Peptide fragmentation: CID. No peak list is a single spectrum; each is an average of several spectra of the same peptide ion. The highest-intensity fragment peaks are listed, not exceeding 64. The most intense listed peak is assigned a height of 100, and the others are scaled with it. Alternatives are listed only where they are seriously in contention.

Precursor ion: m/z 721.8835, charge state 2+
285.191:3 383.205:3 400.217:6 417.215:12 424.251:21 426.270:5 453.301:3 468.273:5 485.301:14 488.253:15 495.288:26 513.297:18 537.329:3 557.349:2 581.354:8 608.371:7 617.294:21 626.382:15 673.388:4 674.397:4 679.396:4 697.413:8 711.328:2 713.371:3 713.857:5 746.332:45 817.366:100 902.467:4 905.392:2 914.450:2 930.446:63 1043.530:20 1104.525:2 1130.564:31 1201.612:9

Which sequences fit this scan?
{"GALASLLAEEAGGQR": "high, 99%"}

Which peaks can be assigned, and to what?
{"y8": 817.37, "y9": 930.45, "y7": 746.33, "y11": 1130.56, "b6-H2O": 495.29, "y6": 617.29, "y10": 1043.53, "b6": 513.30, "y5": 488.25, "b7": 626.38, "a6": 485.30, "y4": 417.22, "y12": 1201.61, "b8": 697.41, "b7-H2O": 608.37, "b5": 400.22, "b8-H2O": 679.40, "precursor-NH3²⁺": 713.37}

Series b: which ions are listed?
b5, b6, b7 and b8.

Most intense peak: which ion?
You are looking at y8 at m/z 817.366, which corresponds to the last 8 residues (AEEAGGQR), charge 1+.